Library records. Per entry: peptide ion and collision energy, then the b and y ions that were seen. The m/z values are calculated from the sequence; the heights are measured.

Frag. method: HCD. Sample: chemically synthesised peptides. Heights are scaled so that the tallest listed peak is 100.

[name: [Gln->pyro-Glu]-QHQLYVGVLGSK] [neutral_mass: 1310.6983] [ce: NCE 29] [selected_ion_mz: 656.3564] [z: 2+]
m/z	int (%)	label
147.113	8	y1+
234.145	8	y2+
249.098	66	b2+
291.166	25	y3+
377.157	100	b3+
404.250	23	y4+
490.241	48	b4+
503.319	4	y5+
532.311	3	y10++
560.340	35	y6+
600.840	1	y11++
653.304	20	b5+
659.409	26	y7+
752.373	6	b6+
809.394	5	b7+
822.472	32	y8+
908.462	3	b8+
935.556	20	y9+
1021.547	1	b9+
1063.615	12	y10+
//

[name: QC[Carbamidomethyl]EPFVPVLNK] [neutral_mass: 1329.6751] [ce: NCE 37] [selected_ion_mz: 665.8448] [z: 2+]
m/z	int (%)	label
147.113	14	y1+
261.156	41	y2+
289.096	16	b2+
374.240	37	y3+
418.139	11	b3+
457.279	3	y8++
473.308	5	y4+
570.361	100	y5+
662.260	1	b5+
669.429	13	y6+
761.329	3	b6+
816.498	5	y7+
913.551	15	y8+
1042.593	1	y9+
//

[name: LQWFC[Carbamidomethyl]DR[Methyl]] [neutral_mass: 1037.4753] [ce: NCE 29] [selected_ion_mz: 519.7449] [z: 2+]
m/z	int (%)	label
189.135	8	y1+
242.150	29	b2+
306.134	1	y4++
399.174	2	y5++
428.229	2	b3+
464.192	10	y3+
611.261	27	y4+
797.340	100	y5+
925.398	2	y6+
//

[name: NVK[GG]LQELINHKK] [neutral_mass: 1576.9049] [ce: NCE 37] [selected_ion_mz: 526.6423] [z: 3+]
m/z	int (%)	label
147.113	65	y1+
214.119	34	b2+
275.208	49	y2+
320.200	7	y5++
376.742	11	y6++
412.267	45	y3+
441.264	7	y7++
456.257	32	b3+
505.293	7	y8++
526.310	100	y4+
561.835	19	y9++
569.341	10	b4+
639.394	86	y5+
682.904	34	y10++
752.478	53	y6+
826.442	10	b6+
881.520	66	y7+
1009.579	33	y8+
1122.663	22	y9+
//

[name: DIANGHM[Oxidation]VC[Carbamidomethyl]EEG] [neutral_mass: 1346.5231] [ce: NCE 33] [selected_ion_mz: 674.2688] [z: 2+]
m/z	int (%)	label
205.082	14	y2+
229.118	100	b2+
300.155	22	b3+
334.124	6	y3+
414.198	6	b4+
427.695	4	b8++
471.220	3	b5+
494.155	13	y4+
507.710	3	b9++
608.279	23	b6+
755.314	46	b7+
854.383	49	b8+
877.318	3	y7+
934.339	9	y8+
1014.413	20	b9+
1048.382	9	y9+
1119.419	14	y10+
1143.456	20	b10+
//

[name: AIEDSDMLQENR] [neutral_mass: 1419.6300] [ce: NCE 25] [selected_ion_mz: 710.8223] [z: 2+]
m/z	int (%)	label
175.119	6	y1+
185.128	59	b2+
289.162	20	y2+
314.171	15	b3+
418.204	36	y3+
429.198	11	b4+
516.230	7	b5+
546.263	62	y4+
618.762	20	y10++
631.257	10	b6+
659.347	43	y5+
675.304	5	y11++
762.297	13	b7+
790.388	30	y6+
875.382	9	b8+
905.415	34	y7+
992.447	45	y8+
1003.440	4	b9+
1107.474	69	y9+
1132.483	3	b10+
1236.516	100	y10+
//

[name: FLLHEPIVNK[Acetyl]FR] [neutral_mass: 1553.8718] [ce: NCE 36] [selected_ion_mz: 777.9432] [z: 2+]
m/z	int (%)	label
175.119	8	y1+
261.160	11	b2+
492.293	2	y3+
511.303	6	b4+
606.336	2	y4+
640.345	7	b5+
705.404	6	y5+
818.488	2	y6+
915.541	100	y7+
1044.584	27	y8+
1181.643	14	y9+
1294.727	6	y10+
//

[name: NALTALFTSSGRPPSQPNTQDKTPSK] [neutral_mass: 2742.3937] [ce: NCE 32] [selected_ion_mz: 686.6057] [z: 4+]
m/z	int (%)	label
147.113	11	y1+
186.087	82	b2+
234.145	6	y2+
280.674	1	y5++
299.171	71	b3+
331.198	54	y3+
400.219	12	b4+
432.245	20	y4+
452.740	5	y8++
471.256	6	b5+
508.927	1	y14+++
509.762	1	y9++
558.288	26	y10++
560.340	19	y5+
584.340	4	b6+
608.978	3	y17+++
622.318	1	y11++
637.989	7	y18+++
671.671	14	y19+++
675.367	7	y6+
720.694	18	y20+++
758.389	7	y21+++
762.886	11	y14++
771.393	2	b22+++
782.068	2	y22+++
803.426	6	y7+
815.750	2	y23+++
840.937	3	y15++
869.448	19	y16++
904.473	12	y8+
912.964	27	y17++
956.480	71	y18++
1007.003	100	y19++
1018.516	3	y9+
1063.542	3	b11+
1080.538	61	y20++
1115.569	15	y10+
1137.080	10	y21++
1172.598	6	y22++
1223.122	1	y23++
1330.660	2	y12+
1524.765	3	y14+
//

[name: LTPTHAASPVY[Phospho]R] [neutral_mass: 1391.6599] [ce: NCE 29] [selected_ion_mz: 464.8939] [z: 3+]
m/z	int (%)	label
175.119	7	y1+
215.139	40	b2+
307.639	32	y4++
351.155	5	y5++
418.149	11	y2+
490.721	75	y8++
517.217	11	y3+
541.245	21	y9++
589.771	100	y10++
614.270	50	y4+
640.295	18	y11++
701.302	43	y5+
772.339	54	y6+
843.376	54	y7+
980.435	8	y8+
1081.483	4	y9+
//